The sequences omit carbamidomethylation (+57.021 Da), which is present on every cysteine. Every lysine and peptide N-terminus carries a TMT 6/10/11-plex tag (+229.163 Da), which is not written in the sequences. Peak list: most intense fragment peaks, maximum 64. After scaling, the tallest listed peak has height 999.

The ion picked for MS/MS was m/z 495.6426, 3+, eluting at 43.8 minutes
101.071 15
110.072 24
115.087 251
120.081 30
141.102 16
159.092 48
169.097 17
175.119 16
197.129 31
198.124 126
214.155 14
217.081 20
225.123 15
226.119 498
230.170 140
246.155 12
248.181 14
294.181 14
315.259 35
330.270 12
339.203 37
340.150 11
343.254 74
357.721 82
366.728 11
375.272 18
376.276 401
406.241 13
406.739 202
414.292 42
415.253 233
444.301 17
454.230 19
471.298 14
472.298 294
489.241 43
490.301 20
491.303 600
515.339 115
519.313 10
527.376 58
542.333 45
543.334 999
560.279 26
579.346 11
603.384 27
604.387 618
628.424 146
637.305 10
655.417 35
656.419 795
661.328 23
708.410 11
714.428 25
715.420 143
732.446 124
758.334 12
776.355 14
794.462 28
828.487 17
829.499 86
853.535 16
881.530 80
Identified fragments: 376.276: y(1) +K; 491.303: y(2) +D; 246.155: y(2)(2+); 604.387: y(3) +I; 732.446: y(4) +Q; 366.728: y(4)(2+); 829.499: y(5) +P; 415.253: y(5)(2+); 343.254: b(1) +I; 472.298: b(2) +E; 543.334: b(3) +A; 656.419: b(4) +I; 881.530: b(6) +PQ; 294.181: y(3)-NH3(2+); 714.428: y(4)-H2O; 715.420: y(4)-NH3; 357.721: y(4)-H2O(2+); 406.739: y(5)-NH3(2+); 315.259: a(1); 444.301: a(2); 515.339: a(3); 628.424: a(4); 853.535: a(6); 198.124: PQ-CO internal; 226.119: PQ internal; 339.203: IPQ internal; 454.230: PQID internal; 101.071: Imm-Q; 230.170: cleaved tag
Best hit: IEAIPQIDK
Assignment confidence: 0.99
Modified residues: only the fixed ones
Monoisotopic mass: 1483.9016 Da
Mass error: +3.0 ppm
Cleavages seen: 8 of 8
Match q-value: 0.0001
Organism: Schistosoma japonicum
Neutral mass: 1483.906 Da
Stretches of unproven order: none

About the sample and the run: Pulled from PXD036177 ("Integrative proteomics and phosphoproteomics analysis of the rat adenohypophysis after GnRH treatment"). Source organism: Rattus norvegicus. Cleaved with trypsin. Acquisition: HCD on Q Exactive HF.